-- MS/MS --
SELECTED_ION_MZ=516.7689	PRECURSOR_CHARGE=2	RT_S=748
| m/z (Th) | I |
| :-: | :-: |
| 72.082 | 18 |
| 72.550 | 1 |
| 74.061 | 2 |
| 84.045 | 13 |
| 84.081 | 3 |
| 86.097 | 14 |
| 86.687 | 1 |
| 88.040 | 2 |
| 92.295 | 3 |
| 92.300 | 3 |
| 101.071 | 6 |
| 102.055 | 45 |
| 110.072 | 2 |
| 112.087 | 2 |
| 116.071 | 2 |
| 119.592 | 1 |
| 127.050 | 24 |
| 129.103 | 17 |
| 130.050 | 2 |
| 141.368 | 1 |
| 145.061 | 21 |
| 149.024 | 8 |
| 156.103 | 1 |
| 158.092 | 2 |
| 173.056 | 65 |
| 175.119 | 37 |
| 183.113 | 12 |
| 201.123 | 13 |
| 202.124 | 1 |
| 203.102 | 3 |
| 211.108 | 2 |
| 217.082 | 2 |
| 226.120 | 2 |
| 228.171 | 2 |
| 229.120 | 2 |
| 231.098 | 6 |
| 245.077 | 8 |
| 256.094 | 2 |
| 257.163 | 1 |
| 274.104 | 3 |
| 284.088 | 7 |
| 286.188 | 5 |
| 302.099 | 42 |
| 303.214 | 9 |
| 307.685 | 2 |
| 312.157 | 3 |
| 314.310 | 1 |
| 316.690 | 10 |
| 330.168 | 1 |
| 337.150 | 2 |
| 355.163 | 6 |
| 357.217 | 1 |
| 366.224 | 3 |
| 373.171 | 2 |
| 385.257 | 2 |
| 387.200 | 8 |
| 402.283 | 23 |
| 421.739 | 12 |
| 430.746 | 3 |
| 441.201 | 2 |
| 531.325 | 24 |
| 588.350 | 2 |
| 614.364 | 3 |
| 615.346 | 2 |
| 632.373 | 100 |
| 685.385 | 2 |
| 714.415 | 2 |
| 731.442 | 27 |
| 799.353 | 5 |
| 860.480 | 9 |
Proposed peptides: {"GDEVTEVKR": "99%"}
Formula: C42H73N13O17
Monoisotopic mass: 1031.5247 Da
Error: -1.4 ppm
Matched intensity: 82%
Backbone bonds with an ion: 7 of 8
Precursor neutral mass: 1031.523 Da
Order taken from the database: G1-D2
Matched peaks:
72.082: imm V
74.061: imm T
84.045: imm E-H2O
84.081: imm K-NH3
88.040: imm D
102.055: imm E
112.087: imm R-NH3
145.061: a2
158.092: y1-NH3
173.056: b2
175.119: y1
183.113: int. VT-H2O
201.123: int. VT
202.124: int. VT M+1
203.102: int. TE-CO
211.108: int. EV-H2O
217.082: int. DE-CO
228.171: int. VK
229.120: int. EV
231.098: int. TE
245.077: int. DE
257.163: y4-H2O^2+
274.104: a3
284.088: b3-H2O
286.188: y2-NH3
302.099: b3
303.214: y2
307.685: y5-H2O^2+
312.157: int. EVT-H2O
316.690: y5^2+
330.168: int. EVT
357.217: y6-H2O^2+
366.224: y6^2+
385.257: y3-NH3
402.283: y3
421.739: y7-H2O^2+
430.746: y7^2+
531.325: y4
614.364: y5-H2O
615.346: y5-NH3
632.373: y5
714.415: y6-NH3
731.442: y6
860.480: y7

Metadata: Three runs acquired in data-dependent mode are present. Protease for the digest: trypsin. Fragmentation = HCD.